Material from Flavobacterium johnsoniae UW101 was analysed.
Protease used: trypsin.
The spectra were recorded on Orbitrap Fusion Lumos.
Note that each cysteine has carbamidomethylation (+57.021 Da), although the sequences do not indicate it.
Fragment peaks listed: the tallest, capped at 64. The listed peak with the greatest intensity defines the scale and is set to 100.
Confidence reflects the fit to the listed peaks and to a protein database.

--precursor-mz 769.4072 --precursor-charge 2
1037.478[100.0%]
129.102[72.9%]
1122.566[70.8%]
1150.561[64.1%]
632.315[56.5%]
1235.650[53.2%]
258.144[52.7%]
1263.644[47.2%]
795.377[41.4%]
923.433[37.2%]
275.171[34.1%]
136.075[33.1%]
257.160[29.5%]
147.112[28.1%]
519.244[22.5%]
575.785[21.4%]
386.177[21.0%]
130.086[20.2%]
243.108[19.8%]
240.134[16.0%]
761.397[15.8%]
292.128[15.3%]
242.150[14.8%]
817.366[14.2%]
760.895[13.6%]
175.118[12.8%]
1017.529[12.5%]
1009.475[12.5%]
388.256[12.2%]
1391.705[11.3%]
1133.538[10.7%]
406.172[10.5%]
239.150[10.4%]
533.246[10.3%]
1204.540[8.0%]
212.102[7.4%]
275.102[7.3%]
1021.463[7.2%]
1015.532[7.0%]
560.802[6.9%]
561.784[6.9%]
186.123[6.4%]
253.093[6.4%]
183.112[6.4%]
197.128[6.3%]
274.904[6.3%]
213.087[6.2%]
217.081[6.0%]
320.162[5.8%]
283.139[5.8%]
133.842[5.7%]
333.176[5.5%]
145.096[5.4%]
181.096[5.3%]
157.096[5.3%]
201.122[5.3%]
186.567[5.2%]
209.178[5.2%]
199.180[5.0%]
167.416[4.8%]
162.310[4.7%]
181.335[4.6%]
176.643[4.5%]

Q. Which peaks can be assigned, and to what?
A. 147.112 (y1 +K), 275.171 (y2 +Q), 388.256 (y3 +I), 386.177 (b3 +RND), 533.246 (b4 +F), 632.315 (b5 +V), 795.377 (b6 +Y), 923.433 (b7 +Q), 1037.478 (b8 +N), 519.244 (b8^2), 1150.561 (b9 +L), 575.785 (b9^2), 1263.644 (b10 +I), 1391.705 (b11 +Q), 129.102 (y1-H2O), 130.086 (y1-NH3), 257.160 (y2-H2O), 258.144 (y2-NH3), 1133.538 (b9-NH3), 1122.566 (a9), 1235.650 (a10), 760.895 (precursor-NH3^2), 242.150 (int IQ), 243.108 (int QN), 292.128 (int YQ), 406.172 (int YQN), 136.075 (imm. Y), 761.397 (precursor-NH3^2 M+1)

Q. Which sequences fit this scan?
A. RNDFVYQNLIQK
Probability: 99%